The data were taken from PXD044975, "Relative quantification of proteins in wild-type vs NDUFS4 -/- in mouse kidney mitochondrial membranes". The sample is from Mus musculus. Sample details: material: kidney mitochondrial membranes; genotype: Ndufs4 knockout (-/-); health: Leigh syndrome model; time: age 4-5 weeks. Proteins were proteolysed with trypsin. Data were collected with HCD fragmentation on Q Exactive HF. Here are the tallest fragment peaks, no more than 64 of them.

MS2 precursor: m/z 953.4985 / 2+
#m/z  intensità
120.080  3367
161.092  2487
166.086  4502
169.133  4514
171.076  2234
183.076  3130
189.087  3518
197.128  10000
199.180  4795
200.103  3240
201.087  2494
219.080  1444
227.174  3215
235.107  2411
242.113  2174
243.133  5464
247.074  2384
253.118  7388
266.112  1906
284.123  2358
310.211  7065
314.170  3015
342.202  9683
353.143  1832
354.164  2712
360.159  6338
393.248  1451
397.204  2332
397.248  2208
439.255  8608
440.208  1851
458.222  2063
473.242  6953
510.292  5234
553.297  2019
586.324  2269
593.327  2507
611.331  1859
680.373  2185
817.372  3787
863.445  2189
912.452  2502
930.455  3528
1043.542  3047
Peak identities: y1+ +F = 166.086, y2+ +S = 253.118, y3+ +T = 354.164, y8+ = 863.445, b2+ +LI = 227.174, b3+ +D = 342.202, b4+ +M = 473.242, b5+ +L = 586.324, b9+ = 930.455, b10+ +L = 1043.542, y2-H2O+ = 235.107, b9-H2O+ = 912.452, a2+ = 199.180, int. LPV = 310.211, int. IEA = 314.170, int. IDM = 360.159, int. PVIE = 439.255, int. PVIEA = 510.292, immonium F = 120.080
Suggested sequence: LIDMLSEAGLPVIEATSF
Chance of being right: 99%
PTMs: none; Elemental formula: C86H140N18O28S; Monoisotopic mass: 1904.9805 Da; Error: +1.0 ppm; Backbone bonds with an ion: 9 of 17; Specificity: one end was not made by the enzyme; Order not fixed by the main ion series: S6-G9, P11-A15